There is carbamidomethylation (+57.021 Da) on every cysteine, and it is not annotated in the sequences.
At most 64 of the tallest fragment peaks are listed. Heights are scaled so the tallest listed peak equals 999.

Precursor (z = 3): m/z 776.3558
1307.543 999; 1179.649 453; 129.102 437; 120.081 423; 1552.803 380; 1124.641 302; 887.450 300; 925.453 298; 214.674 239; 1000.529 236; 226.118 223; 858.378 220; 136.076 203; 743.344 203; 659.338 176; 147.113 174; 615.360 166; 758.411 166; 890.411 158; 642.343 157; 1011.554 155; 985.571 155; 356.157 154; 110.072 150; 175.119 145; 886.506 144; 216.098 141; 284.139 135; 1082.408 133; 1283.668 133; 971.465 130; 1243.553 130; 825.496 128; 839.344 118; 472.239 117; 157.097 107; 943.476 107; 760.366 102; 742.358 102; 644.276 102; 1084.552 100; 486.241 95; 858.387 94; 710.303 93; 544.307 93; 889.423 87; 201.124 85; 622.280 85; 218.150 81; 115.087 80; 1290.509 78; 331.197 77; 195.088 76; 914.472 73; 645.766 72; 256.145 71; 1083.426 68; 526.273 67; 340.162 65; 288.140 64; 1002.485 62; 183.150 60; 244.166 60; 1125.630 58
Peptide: TNTGVGMVFLPQNEESM(ox)EEAK (0.90)
Mods: oxidation on M17 | Chemical formula: C97H155N25O37S2 | Precursor mass error: -0.1 ppm | Backbone bonds with an ion: 7 of 20 | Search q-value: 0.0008 | Organism: Brachypodium distachyon | Residues the ladder does not order: T1-N2, T3-V8, F9-L10, P11-E14, S16-E19
Explained peaks: 1307.543 y11, 129.102 y1-H2O, 120.081 imm. F, 743.344 b8-NH3, 147.113 y1, 890.411 b9-NH3, 356.157 b4-H2O, 216.098 b2, 839.344 y7, 760.366 b8, 742.358 b8-H2O, 644.276 b7-NH3, 710.303 y6, 889.423 b9-H2O, 201.124 y2-NH3, 218.150 y2, 1290.509 y11-NH3, 645.766 y11-NH3(2+), 340.162 int PQN, 288.140 int VGM

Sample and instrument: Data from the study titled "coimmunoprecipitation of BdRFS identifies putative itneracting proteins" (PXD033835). In terms of species, the sample is from Brachypodium distachyon. Conditions of this sample: material: leaf; health: healthy; extract: co-immunoprecipitation eluate, in-gel trypsin digest. The peptides result from digestion with trypsin. These spectra were measured on Q Exactive HF. Fragment peaks have been charge-reduced to 1+ wherever their charge could be determined.